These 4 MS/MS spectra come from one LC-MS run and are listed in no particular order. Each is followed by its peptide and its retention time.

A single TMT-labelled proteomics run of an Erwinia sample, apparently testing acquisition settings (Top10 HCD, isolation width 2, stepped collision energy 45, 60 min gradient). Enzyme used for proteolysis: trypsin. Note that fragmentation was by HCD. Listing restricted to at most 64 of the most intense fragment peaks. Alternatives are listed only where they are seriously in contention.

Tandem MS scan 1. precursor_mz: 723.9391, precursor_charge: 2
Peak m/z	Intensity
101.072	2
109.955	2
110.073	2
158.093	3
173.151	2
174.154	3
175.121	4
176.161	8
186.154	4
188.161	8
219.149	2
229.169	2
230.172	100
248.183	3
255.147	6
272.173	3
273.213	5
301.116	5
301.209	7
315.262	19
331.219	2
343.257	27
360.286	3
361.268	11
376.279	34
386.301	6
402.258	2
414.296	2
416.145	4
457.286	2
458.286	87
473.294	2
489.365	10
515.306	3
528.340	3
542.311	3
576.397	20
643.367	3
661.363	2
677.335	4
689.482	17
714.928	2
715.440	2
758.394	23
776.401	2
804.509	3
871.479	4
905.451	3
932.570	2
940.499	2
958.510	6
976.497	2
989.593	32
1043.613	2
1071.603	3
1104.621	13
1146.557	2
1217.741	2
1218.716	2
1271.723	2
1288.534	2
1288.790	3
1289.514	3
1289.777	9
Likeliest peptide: (tmt)-LN(deam)GQDISIK(tmt) (confidence 99%)
Fragment matches: 101.072 (imm(Q)) | 230.172 (tag ion) | 301.116 (int(N(deam)GQ)) | 315.262 (a1) | 343.257 (b1) | 376.279 (y1) | 416.145 (int(N(deam)GQD)) | 458.286 (b2) | 489.365 (y2) | 515.306 (b3) | 576.397 (y3) | 643.367 (b4) | 689.482 (y4) | 714.928 (parent-18^2) | 758.394 (b5) | 804.509 (y5) | 871.479 (b6) | 932.570 (y6) | 940.499 (b7-18) | 958.510 (b7) | 989.593 (y7) | 1071.603 (b8) | 1104.621 (y8)
RT (min): 33.1

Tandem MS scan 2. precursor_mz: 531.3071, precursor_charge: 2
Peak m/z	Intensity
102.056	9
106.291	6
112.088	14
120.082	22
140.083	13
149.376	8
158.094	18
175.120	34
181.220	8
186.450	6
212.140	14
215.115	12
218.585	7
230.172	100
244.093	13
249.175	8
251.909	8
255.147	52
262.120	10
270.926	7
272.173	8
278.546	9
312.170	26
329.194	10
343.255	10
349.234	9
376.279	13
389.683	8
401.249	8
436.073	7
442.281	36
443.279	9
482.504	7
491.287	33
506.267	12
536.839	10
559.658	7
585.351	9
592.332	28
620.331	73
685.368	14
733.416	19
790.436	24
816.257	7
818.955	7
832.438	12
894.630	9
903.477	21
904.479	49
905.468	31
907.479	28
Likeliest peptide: (tmt)-FNELGPR (confidence 99%)
Fragment matches: 102.056 (imm(E)) | 112.088 (imm(R-17)) | 120.082 (imm(F)) | 158.094 (y1-17) | 175.120 (y1) | 230.172 (tag ion) | 244.093 (int(NE)) | 255.147 (y2-17) | 272.173 (y2) | 312.170 (y3-17) | 329.194 (y3) | 442.281 (y4) | 491.287 (b2) | 592.332 (a3) | 620.331 (b3) | 685.368 (y6) | 733.416 (b4) | 790.436 (b5)
RT (min): 30.5

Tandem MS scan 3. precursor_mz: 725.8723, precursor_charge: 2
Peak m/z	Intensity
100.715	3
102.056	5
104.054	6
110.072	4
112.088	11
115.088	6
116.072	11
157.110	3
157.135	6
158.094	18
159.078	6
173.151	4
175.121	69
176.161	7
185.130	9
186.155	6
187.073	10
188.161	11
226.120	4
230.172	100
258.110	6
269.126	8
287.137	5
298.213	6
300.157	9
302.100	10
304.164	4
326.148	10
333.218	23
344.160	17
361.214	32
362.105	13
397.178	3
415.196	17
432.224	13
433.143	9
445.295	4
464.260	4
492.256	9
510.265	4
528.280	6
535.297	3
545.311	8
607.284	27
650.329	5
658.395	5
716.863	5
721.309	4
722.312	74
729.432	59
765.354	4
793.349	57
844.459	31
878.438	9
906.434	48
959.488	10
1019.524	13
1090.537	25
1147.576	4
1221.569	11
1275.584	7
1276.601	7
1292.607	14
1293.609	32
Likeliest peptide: (tmt)-MMDDALLAGER (confidence 99%)
Fragment matches: 102.056 (imm(E)) | 104.054 (imm(M)) | 112.088 (imm(R-17)) | 157.110 (y1-18) | 157.135 (int(AL-28)) | 158.094 (y1-17) | 159.078 (int(DA-28)) | 175.121 (y1) | 185.130 (int(AL)) | 187.073 (int(DA)) | 230.172 (tag ion) | 258.110 (int(AGE)) | 287.137 (y2-17) | 298.213 (int(ALL)) | 300.157 (int(DAL)) | 302.100 (int(DDA)) | 304.164 (y2) | 333.218 (a1) | 344.160 (y3-17) | 361.214 (b1) | 362.105 (int(MDD)) | 415.196 (y4-17) | 432.224 (y4) | 433.143 (int(MDDA)) | 464.260 (a2) | 492.256 (b2) | 528.280 (y5-17) | 545.311 (y5) | 607.284 (b3) | 658.395 (y6) | 716.863 (parent-18^2) | 722.312 (b4) | 729.432 (y7) | 765.354 (a5) | 793.349 (b5) | 844.459 (y8) | 878.438 (a6) | 906.434 (b6) | 959.488 (y9) | 1019.524 (b7) | 1147.576 (b9)
RT (min): 35.3

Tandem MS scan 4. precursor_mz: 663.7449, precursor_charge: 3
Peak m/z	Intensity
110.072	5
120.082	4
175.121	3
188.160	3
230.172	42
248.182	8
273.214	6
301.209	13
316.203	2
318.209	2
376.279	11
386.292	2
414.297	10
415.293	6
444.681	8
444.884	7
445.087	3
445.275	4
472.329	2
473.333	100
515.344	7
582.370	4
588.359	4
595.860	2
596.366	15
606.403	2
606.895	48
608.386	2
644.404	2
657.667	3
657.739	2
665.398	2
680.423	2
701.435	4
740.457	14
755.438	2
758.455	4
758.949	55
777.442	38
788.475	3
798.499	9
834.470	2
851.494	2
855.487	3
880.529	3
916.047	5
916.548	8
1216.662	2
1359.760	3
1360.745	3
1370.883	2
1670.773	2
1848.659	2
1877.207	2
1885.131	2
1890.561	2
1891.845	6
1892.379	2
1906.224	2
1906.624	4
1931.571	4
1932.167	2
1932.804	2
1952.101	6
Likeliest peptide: (tmt)-ALTFN(deam)GK(tmt)PIDPK(tmt) (confidence 99%)
Fragment matches: 120.082 (imm(F)) | 230.172 (tag ion) | 273.214 (a1) | 301.209 (b1) | 376.279 (y1) | 414.297 (b2) | 415.293 (int(GK(tmt))) | 473.333 (y2) | 515.344 (b3) | 588.359 (y3) | 596.366 (b7^2) | 606.895 (y7^2) | 644.404 (b4-18) | 657.739 (parent-18^3) | 758.949 (b10^2) | 777.442 (b5) | 788.475 (y10^2) | 798.499 (y5) | 834.470 (b6)
RT (min): 33.7